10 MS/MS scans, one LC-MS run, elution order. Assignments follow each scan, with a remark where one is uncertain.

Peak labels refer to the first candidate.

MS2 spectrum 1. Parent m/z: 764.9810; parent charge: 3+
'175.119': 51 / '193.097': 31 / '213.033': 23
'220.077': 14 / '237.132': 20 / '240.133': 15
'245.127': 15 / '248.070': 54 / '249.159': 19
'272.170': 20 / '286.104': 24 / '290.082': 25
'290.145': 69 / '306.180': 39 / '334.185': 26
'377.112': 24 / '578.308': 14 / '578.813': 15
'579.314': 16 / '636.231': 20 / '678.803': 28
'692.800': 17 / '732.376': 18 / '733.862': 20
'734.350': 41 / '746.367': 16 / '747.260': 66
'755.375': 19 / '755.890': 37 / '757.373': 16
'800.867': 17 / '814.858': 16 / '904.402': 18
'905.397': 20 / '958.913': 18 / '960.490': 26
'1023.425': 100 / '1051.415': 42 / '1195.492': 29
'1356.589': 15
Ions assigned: y9 at 1023.425; y12 at 1356.589; y12(2+) at 678.803; y14(2+) at 800.867; y17(2+) at 958.913; b2 at 248.070; b3 at 377.112; a2 at 220.077; int. PVH at 334.185; int. PFPVH at 578.308
Leading candidate: SC[Carbamidomethyl]ESNS[Formyl]PFPVHPGTAEC[Carbamidomethyl]C[Carbamidomethyl]TK, 15%; else SC[Carbamidomethyl]ES[Formyl]NSPFPVHPGTAEC[Carbamidomethyl]C[Carbamidomethyl]TK, 10%; else SC[Carbamidomethyl]ESNSPFPVHPGT[Formyl]AEC[Carbamidomethyl]C[Carbamidomethyl]TK, 5%; else SC[Carbamidomethyl]ESNSPFPVHPGTAEC[Carbamidomethyl]C[Carbamidomethyl]T[Formyl]K, 5%

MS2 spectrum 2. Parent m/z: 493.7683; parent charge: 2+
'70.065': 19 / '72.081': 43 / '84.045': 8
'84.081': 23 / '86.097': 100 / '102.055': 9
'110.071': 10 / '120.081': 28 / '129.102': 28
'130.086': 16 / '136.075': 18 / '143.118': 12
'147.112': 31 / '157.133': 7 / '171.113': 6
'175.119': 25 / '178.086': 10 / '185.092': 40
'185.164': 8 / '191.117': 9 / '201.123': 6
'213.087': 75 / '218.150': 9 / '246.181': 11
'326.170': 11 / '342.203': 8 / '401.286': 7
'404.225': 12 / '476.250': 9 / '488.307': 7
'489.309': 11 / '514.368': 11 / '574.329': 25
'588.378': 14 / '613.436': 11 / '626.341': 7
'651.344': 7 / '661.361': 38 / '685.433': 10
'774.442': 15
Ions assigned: y1 at 175.119; y4 at 404.225; y6 at 574.329; y7 at 661.361; y8 at 774.442; b2 at 213.087; b3 at 326.170; a1 at 70.065; a2 at 185.092; int. GI-28 at 143.118; int. GI at 171.113; int. LS at 201.123; imm(L/I) at 86.097
Leading candidate: [Delta:H(2)C(2)]-ADLSGITGAR, 85%
Monoisotopic mass: 985.5193 Da
Mass error: +2.8 ppm
From protein: Alpha-1-antichymotrypsin (SERPINA3, P01011)

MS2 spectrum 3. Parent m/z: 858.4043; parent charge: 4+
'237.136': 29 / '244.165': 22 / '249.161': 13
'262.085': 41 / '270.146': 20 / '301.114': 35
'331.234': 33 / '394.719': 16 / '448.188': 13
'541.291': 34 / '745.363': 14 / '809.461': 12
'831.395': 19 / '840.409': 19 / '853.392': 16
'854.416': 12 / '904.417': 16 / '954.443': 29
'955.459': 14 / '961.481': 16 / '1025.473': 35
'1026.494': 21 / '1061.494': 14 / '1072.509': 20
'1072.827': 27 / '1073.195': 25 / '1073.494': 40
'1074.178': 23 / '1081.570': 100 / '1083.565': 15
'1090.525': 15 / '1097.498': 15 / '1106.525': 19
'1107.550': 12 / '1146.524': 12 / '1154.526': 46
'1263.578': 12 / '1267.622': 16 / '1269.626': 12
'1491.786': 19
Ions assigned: y6 at 840.409; y7 at 954.443; y8 at 1025.473; y9 at 1154.526; y10 at 1267.622; y19(2+) at 1072.509; y8-64 at 961.481; y9-64 at 1090.525; y23-18(2+) at 1269.626; b20-17(2+) at 1073.494
Leading candidate: DIC[Carbamidomethyl]EEQVN[Deamidated]SLPGSITKAGDFLEANYM[Oxidation]NLQR with an M+1 precursor, 45%; else DIC[Carbamidomethyl]EEQ[Deamidated]VNSLPGSITKAGDFLEANYM[Oxidation]NLQR with an M+1 precursor, 10%; else DIC[Carbamidomethyl]EEQVNSLPGSITKAGDFLEANYM[Oxidation]NLQR with an M+2 precursor, 5%

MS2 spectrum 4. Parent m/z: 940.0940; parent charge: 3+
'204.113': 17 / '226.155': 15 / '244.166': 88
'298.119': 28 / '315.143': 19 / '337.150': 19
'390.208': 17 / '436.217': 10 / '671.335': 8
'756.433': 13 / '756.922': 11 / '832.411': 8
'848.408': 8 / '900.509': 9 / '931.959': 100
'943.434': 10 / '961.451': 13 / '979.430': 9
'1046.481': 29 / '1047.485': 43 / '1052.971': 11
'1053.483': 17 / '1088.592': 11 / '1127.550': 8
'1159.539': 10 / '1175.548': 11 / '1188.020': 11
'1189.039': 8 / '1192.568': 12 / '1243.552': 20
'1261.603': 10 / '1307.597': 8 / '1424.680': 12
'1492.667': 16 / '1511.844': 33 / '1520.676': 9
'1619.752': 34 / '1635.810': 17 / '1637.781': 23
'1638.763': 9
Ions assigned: y7 at 943.434; y9 at 1127.550; y16(2+) at 979.430; y17(2+) at 1052.971; y20(2+) at 1188.020; b2 at 315.143; y21-18(2+) at 1243.552; b2-17 at 298.119
Leading candidate: WQEGNVFSC[Carbamidomethyl]SVMHEALHNH[Oxidation]YTQK, 20%; else WQEGNVFSC[Carbamidomethyl]SVMHEALH[Oxidation]NHYTQK, 20%

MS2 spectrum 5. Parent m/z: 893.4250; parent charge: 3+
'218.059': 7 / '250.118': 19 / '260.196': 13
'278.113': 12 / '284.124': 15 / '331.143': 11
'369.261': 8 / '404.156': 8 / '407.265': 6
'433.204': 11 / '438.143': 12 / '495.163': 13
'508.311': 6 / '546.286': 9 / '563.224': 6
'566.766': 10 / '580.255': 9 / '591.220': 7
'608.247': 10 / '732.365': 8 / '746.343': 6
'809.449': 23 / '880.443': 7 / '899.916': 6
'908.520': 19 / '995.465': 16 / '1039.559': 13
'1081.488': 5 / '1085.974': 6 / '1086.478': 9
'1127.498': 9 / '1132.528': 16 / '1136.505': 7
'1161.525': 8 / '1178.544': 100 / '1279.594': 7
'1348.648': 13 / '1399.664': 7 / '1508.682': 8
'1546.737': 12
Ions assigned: y2 at 260.196; y3 at 407.265; y4 at 508.311; y7 at 880.443; y8 at 995.465; y9 at 1132.528; y9(2+) at 566.766; y10 at 1279.594; b3 at 369.261; b7 at 809.449; b8 at 908.520; b9 at 1039.559; b12 at 1399.664; b13 at 1546.737; b15(2+) at 899.916; b18(2+) at 1085.974; b19(2+) at 1136.505; b19-18(2+) at 1127.498; b18(2+) M+1 at 1086.478
Leading candidate: LVRPEVDVMC[Carbamidomethyl]T[Formyl]AFHDNEETFLK, 85%
Molecular formula: C117H180N30O38S2
Monoisotopic mass: 2677.2516 Da
Mass error: +0.6 ppm
From protein: Albumin (ALB, P02768)

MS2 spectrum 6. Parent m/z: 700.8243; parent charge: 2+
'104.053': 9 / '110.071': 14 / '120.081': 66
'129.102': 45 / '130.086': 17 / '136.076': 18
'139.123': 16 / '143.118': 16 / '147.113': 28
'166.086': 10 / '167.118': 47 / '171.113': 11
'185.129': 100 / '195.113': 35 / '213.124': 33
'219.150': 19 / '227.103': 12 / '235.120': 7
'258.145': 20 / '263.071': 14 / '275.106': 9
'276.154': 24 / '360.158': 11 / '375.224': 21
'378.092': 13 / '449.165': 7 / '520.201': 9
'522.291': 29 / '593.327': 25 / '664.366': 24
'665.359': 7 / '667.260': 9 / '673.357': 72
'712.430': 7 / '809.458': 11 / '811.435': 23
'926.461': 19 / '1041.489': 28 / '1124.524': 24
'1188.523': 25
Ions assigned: y1 at 147.113; y2 at 276.154; y3 at 375.224; y4 at 522.291; y5 at 593.327; y6 at 664.366; y7 at 811.435; y8 at 926.461; y9 at 1041.489; y10 at 1188.523; b2 at 213.124; b3 at 360.158; y1-18 at 129.102; y1-17 at 130.086; y2-18 at 258.145; y10-64 at 1124.524; b2-18 at 195.113; a2 at 185.129; int. M[Oxidation]D at 263.071; int. DDFA at 449.165; imm(M) at 104.053; imm(F) at 120.081
Leading candidate: [Acetyl]-AVM[Oxidation]DDFAAFVEK, 80%

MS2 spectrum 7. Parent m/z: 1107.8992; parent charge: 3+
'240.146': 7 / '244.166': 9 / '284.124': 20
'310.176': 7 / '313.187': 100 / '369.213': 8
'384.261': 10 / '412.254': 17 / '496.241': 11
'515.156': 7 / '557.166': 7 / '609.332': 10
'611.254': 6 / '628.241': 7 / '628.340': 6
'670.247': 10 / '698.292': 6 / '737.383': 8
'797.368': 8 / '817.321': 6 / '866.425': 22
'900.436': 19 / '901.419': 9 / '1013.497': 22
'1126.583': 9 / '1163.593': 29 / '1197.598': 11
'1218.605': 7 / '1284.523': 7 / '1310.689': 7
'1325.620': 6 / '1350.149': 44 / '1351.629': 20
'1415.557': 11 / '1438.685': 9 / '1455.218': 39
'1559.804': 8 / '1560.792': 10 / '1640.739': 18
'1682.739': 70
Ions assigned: -
Leading candidate: none found

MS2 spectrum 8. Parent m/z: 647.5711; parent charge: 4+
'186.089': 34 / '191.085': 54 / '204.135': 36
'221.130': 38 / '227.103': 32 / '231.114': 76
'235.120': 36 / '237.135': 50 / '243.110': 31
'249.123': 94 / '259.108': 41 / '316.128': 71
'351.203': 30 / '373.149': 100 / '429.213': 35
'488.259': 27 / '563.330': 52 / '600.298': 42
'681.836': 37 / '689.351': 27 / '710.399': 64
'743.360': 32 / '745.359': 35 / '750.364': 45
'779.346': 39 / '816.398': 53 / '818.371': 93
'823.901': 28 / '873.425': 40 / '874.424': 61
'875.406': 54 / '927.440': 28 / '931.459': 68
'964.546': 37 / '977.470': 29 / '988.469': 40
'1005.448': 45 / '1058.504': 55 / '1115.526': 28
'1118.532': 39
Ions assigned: y2 at 204.135; y3 at 351.203; y4 at 488.259; y6 at 745.359; y6(3+) at 249.123; y7 at 816.398; y9 at 1058.504; b5(2+) at 231.114; b8 at 818.371; b9 at 931.459; y8-17 at 927.440; b17-17(2+) at 977.470; a2 at 191.085
Leading candidate: SMGGKEDLIWE[Carbamidomethyl]LLNQAQEHFGK, 20%; else [Carbamidomethyl]-SMGGKEDLIWELLNQAQEHFGK, 10%

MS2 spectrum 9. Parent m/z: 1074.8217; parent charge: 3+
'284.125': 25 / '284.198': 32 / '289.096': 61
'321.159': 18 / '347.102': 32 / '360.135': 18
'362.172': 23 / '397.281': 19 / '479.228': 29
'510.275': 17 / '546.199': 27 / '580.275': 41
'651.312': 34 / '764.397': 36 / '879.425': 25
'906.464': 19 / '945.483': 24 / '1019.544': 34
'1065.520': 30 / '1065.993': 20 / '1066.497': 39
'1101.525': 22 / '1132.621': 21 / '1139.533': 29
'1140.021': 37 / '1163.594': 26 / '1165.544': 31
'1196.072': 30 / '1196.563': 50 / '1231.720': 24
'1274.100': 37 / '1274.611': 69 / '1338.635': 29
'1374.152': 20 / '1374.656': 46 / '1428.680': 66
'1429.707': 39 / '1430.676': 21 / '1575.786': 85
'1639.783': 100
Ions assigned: y9 at 1066.497; y18(2+) at 1140.021; y19(2+) at 1196.563; y21(2+) at 1274.611; y23(2+) at 1374.656; b3 at 347.102; b5 at 546.199; int. C[Carbamidomethyl]QA at 360.135
Leading candidate: GEC[Carbamidomethyl]QAEGVLFFQGDREWFWDLAT[Formyl]GTM[Oxidation]K, 20%; else GEC[Carbamidomethyl]QAEGVLFFQGDREWFWDLATGT[Formyl]M[Oxidation]K, 15%

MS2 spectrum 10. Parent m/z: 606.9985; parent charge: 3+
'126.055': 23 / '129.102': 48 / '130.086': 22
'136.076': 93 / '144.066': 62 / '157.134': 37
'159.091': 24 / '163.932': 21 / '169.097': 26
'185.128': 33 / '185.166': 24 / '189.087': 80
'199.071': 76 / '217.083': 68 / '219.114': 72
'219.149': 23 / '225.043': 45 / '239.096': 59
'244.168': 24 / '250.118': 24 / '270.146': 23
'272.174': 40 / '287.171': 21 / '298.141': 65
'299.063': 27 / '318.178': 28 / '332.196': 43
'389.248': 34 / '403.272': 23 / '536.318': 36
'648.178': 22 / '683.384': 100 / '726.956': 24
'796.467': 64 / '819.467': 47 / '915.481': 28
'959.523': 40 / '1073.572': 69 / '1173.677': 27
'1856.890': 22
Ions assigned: y3 at 389.248; y4 at 536.318; y5 at 683.384; y6 at 796.467; y7 at 959.523; y8 at 1073.572; b2 at 217.083; y1-18 at 129.102; y1-17 at 130.086; b2-18 at 199.071; b3-18 at 298.141; a2 at 189.087; int. AL-28 at 157.134; int. AL at 185.128; int. FA at 219.114; int. VFA at 318.178; int. FAL at 332.196; imm(Y) at 136.076
Leading candidate: DTVFALVNYIFFK[Carbamidomethyl]GK, 75%

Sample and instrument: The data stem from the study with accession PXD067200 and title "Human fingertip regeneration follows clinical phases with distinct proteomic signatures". This sample is of Homo sapiens origin. The protease here was trypsin. Mass spectrometer used: Q Exactive HF.